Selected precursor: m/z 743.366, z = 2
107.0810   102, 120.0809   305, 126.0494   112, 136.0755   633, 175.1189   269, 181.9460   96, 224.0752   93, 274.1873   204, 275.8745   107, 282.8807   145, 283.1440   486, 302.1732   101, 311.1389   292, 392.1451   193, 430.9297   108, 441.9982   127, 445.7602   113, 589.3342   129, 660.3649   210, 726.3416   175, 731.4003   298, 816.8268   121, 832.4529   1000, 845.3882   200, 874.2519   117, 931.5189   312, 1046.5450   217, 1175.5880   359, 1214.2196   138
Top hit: YFEDVTAAVSEVR, very strong
Modifications: none; Calculated monoisotopic mass: 1484.7147 Da; Share of listed intensity explained: 73%; Bond coverage: 9 of 12; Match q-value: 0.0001; Precursor neutral mass: 1484.717 Da; Stretches of unproven order: Y1-F2, V9-E11
Matched peaks:
107.0810   102 unassigned, 120.0809   305 Imm-F, 126.0494   112 unassigned, 136.0755   633 Imm-Y, 175.1189   269 y1, 181.9460   96 unassigned, 224.0752   93 unassigned, 274.1873   204 y2, 275.8745   107 unassigned, 282.8807   145 unassigned, 283.1440   486 a2, 302.1732   101 unassigned, 311.1389   292 b2, 392.1451   193 FED internal, 430.9297   108 unassigned, 441.9982   127 unassigned, 445.7602   113 unassigned, 589.3342   129 y5, 660.3649   210 y6, 726.3416   175 unassigned, 731.4003   298 y7, 816.8268   121 unassigned, 832.4529   1000 y8, 845.3882   200 unassigned, 874.2519   117 unassigned, 931.5189   312 y9, 1046.5450   217 y10, 1175.5880   359 y11, 1214.2196   138 unassigned

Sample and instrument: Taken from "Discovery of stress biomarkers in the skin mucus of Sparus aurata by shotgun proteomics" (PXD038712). The sample is from Sparus aurata. Conditions of this sample: material: skin mucus; treatment: hypoxia. Enzyme: trypsin. The mass spectrometer used for acquisition was Q Exactive.